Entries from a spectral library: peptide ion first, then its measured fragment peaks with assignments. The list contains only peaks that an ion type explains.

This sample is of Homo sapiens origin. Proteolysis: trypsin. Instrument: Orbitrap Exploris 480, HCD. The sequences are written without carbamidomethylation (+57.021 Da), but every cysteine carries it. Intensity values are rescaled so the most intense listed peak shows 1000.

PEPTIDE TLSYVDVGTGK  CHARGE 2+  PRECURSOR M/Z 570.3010
129.102 [83] <y1-H2O>
130.086 [38] <y1-NH3>
136.076 [139] <imm(Y)>
147.113 [69] <y1>
159.077 [33] <internal GT>
187.144 [1000] <a2>
201.123 [24] <internal LS>
204.134 [70] <y2>
215.139 [194] <b2>
223.107 [102] <internal SY-CO>
251.103 [63] <internal SY>
284.161 [90] <b3-H2O>
302.171 [23] <b3>
305.183 [51] <y3>
344.190 [26] <y4-H2O>
362.203 [143] <y4>
461.271 [109] <y5>
465.196 [46] <internal SYVD>
576.298 [156] <y6>
675.365 [124] <y7>
838.430 [79] <y8>
907.450 [29] <y9-H2O>
925.461 [371] <y9>
Confidence: 0.99